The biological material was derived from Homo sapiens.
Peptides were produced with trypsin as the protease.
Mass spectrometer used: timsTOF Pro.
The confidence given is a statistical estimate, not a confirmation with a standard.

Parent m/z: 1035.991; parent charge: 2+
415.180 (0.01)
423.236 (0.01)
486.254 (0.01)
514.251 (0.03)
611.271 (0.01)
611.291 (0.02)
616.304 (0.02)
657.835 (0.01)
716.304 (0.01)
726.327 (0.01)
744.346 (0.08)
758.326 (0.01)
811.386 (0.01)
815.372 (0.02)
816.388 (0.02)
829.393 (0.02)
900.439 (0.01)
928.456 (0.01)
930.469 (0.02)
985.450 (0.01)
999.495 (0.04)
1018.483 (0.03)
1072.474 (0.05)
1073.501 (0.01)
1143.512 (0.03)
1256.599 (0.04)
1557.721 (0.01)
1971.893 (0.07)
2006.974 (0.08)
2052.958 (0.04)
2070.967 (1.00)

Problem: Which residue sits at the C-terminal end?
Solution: K, lysine.

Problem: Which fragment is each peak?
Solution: 611.29 [y5] | 758.33 [y6] | 985.45 [y8] | 1072.47 [y9] | 1143.51 [y10] | 1256.60 [y11] | 1557.72 [y14] | 1971.89 [y18] | 514.25 [b5] | 744.35 [b7] | 815.37 [b8] | 928.46 [b9] | 999.50 [b10] | 726.33 [b7-H2O] | 486.25 [a5] | 2070.97 [prec] | 415.18 [int PSTE]

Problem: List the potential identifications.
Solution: VPSTETEALASNLM(ox)GMFEK
ID confidence: 0.85
Runners-up: VPSTETEALASNLMGM(ox)FEK [0.15]

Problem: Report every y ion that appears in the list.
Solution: y5, y6, y8, y9, y10, y11, y14 and y18.

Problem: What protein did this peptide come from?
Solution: Rab GDP dissociation inhibitor alpha (GDI1, P31150), residues 119 to 137.

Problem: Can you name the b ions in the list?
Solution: b5, b7, b8, b9 and b10.